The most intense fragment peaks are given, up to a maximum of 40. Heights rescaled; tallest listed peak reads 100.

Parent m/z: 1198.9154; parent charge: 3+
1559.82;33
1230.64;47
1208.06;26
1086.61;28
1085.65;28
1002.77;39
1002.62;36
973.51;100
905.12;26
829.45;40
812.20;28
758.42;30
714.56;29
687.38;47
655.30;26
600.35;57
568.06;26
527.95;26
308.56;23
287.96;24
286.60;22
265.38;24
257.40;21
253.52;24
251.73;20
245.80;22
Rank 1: SNGESFEIEADM[Oxidation]VVAAIGQATDLSGLGSAASGPWLK, 0.60
Precursor neutral mass: 3593.724 Da
Assignments: y_10+ at 973.51 | y_5+ at 600.35 | y_13+ at 1230.64 | y_6+ at 687.38 | y_8+ at 829.45 | y_16+ at 1559.82 | y_7+ at 758.42 | y_11+ at 1086.61

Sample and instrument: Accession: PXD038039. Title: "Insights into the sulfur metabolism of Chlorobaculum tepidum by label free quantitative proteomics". Sampled organism(s): Chlorobaculum tepidum TLS. The sample: material: whole cell lysate; time: 20 hours post incubation. Enzyme: trypsin. Fragmented by HCD.